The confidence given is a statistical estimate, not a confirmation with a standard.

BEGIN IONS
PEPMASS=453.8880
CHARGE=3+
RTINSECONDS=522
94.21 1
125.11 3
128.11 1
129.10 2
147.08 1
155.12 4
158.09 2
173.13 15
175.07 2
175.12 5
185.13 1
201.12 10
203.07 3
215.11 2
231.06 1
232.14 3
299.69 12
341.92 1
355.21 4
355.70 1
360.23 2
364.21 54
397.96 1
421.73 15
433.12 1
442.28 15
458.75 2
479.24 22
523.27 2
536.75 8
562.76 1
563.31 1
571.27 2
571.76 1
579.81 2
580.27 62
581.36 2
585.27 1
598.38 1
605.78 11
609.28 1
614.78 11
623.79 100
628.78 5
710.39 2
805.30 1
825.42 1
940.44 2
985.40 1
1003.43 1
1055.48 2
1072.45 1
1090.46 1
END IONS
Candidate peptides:
* LSSDDDERPIGR (very strong)
Modifications: none
Chemical formula: C54H90N18O23
Error: -0.3 ppm
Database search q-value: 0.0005
Observed mass: 1358.642 Da
Residues the ladder does not order: P9-I10
Peak annotations: 147.08 internal-SS-CO, 158.09 y1-NH3, 173.13 a2, 175.07 internal-SS, 175.12 y1, 201.12 b2, 203.07 internal-SD, 215.11 y2-NH3, 231.06 internal-DD, 232.14 y2, 299.69 y5 2+, 355.21 y6-H2O 2+, 355.70 y6-NH3 2+, 364.21 y6 2+, 421.73 y7 2+, 433.12 internal-SDDD, 442.28 y4, 479.24 y8 2+, 536.75 y9 2+, 571.27 y10-H2O 2+, 580.27 y10 2+, 598.38 y5, 614.78 y11-H2O 2+, 623.79 y11 2+, 710.39 y6-NH3, 825.42 y7-NH3, 940.44 y8-NH3, 1055.48 y9-NH3

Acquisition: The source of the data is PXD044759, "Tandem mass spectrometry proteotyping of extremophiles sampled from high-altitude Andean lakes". The sample: organism: unclassified Chromatiaceae bacterium; strain: isolate SS13; material: cells. Digestion of the proteins employed trypsin. Measured on Q Exactive HF.